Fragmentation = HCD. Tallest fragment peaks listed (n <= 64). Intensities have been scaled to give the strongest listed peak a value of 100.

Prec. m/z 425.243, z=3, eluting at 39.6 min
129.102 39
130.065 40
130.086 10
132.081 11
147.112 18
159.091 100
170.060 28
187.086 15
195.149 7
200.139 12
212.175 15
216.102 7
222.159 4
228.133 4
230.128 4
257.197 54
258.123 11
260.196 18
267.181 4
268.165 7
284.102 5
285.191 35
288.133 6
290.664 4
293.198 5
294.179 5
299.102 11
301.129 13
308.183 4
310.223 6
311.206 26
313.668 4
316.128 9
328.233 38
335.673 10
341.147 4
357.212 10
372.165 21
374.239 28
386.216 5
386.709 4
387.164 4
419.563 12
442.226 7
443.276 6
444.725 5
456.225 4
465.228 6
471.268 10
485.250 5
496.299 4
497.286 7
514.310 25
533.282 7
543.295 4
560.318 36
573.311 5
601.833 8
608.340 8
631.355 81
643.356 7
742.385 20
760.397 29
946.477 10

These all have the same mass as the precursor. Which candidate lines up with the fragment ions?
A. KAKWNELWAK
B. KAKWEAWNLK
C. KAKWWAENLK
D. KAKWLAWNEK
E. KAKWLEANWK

B fits best. The b and y ion matches total 7 for A, 12 for B, 10 for C, 7 for D and 8 for E.

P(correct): 90%
Matched peaks:
- y1-H2O, 129.10
- y1-NH3, 130.09
- y1, 147.11
- imm. W, 159.09
- b2, 200.14
- internal NL, 228.13
- internal AW-CO, 230.13
- internal AW, 258.12
- y2, 260.20
- internal WE-CO, 288.13
- internal WN, 301.13
- b3-H2O, 310.22
- b3-NH3, 311.21
- b5-NH3²⁺, 313.67
- internal WE, 316.13
- b3, 328.23
- y3-NH3, 357.21
- internal AWN, 372.17
- y3, 374.24
- internal AKW, 386.22
- internal WEA, 387.16
- p-NH3³⁺, 419.56
- b7-NH3²⁺, 442.23
- y7-NH3²⁺, 465.23
- internal AWNL, 485.25
- b4-H2O, 496.30
- b4-NH3, 497.29
- b4, 514.31
- y4-NH3, 543.30
- y4, 560.32
- y9²⁺, 573.31
- y5, 631.36
- b5, 643.36
- y6-H2O, 742.39
- y6, 760.40
- y7, 946.48